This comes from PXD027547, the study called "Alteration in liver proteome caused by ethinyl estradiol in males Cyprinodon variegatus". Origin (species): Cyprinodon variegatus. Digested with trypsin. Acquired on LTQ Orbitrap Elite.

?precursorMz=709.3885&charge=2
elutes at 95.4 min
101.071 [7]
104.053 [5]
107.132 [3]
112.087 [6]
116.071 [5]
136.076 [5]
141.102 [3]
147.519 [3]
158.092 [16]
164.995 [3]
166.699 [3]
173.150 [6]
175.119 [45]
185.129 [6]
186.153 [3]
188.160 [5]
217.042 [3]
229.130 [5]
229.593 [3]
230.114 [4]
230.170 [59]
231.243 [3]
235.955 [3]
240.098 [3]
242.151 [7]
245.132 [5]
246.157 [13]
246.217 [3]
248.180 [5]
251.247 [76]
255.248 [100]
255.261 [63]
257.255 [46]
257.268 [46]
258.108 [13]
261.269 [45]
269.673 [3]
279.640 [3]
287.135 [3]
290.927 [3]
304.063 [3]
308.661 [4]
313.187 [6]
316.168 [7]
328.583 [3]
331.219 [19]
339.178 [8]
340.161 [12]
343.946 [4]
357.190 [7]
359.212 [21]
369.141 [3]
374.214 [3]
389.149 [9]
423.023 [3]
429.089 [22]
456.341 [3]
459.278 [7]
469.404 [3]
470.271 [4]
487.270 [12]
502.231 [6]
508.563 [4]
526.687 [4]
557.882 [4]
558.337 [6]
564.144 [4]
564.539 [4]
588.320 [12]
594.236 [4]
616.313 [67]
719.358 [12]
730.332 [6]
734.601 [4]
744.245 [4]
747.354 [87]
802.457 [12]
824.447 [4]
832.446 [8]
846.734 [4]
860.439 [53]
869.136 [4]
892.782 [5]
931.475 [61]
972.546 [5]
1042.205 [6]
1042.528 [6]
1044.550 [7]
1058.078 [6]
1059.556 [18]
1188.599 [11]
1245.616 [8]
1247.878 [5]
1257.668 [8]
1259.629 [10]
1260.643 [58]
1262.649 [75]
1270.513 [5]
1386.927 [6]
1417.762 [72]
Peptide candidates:
- [TMT6plex]-EQEMIALQAR: confident, 99%
PTMs: a TMT 6/10/11-plex tag on the N-terminus | Calculated mass: 1416.7598 Da | Mass error: +1.9 ppm | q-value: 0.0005 | Precursor neutral mass: 1416.762 Da
Assignments:
m/z 175.119: y1
m/z 246.157: y2
m/z 374.214: y3
m/z 558.337: y5
m/z 802.457: y7
m/z 1059.556: y9
m/z 359.212: b1
m/z 487.270: b2
m/z 616.313: b3
m/z 747.354: b4
m/z 860.439: b5
m/z 931.475: b6
m/z 1044.550: b7
m/z 158.092: y1-NH3
m/z 229.130: y2-NH3
m/z 357.190: y3-NH3
m/z 470.271: y4-NH3
m/z 1042.528: y9-NH3
m/z 730.332: b4-NH3
m/z 331.219: a1
m/z 459.278: a2
m/z 588.320: a3
m/z 719.358: a4
m/z 832.446: a5
m/z 1417.762: precursor
m/z 313.187: internal ALQ
m/z 316.168: internal MIA
m/z 389.149: internal QEM
m/z 502.231: internal QEMI
m/z 101.071: imm Q
m/z 104.053: imm M
m/z 112.087: imm R-NH3
m/z 230.170: tag ion